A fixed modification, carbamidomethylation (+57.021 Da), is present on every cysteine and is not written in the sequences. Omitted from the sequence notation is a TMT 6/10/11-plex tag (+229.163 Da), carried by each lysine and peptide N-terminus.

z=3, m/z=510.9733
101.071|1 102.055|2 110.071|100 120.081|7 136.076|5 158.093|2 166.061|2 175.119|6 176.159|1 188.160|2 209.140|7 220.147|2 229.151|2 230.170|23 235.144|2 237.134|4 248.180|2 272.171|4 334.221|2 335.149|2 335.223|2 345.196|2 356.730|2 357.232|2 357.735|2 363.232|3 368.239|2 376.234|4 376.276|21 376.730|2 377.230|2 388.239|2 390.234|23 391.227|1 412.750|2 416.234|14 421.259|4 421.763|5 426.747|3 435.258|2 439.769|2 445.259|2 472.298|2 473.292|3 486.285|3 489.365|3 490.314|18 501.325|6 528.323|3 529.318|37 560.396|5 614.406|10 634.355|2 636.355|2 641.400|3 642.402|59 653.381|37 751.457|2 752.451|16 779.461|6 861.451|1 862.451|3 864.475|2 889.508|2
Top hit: GELIHVYNK (99%)
Elemental formula: C65[13C]8H117N15[15N]2O18 | Precursor error: +0.6 ppm | Explained intensity: 80% | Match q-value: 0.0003 | Protein match: Cytosolic 5'-nucleotidase 3A (NT5C3A, Q5ZID6) | Residues: 239-247 | Organism: Gallus gallus | Observed mass: 1529.898 Da | Residues the ladder does not order: G1-E2
Interpreted peaks: y1 376.276 | y2 490.314 | y3 653.381 | y4 752.451 | y4²⁺ 376.730 | y5 889.508 | y5²⁺ 445.259 | b2 416.234 | b3 529.318 | b4 642.402 | b5 779.461 | b5²⁺ 390.234 | b6²⁺ 439.769 | y2-NH3 473.292 | y3-NH3 636.355 | a2 388.239 | a3 501.325 | a4 614.406 | internal HV-CO 209.140 | internal HV 237.134 | imm(E) 102.055 | imm(H) 110.071 | imm(Y) 136.076 | whole tag 230.170

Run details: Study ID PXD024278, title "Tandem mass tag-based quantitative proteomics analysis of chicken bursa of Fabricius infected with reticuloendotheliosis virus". Source organism: Gallus gallus. Sample conditions: strain: specific-pathogen-free chicken; material: bursa of Fabricius; fraction: 5. The enzyme used for digestion was trypsin. Run on Q Exactive Plus, fragmented with HCD.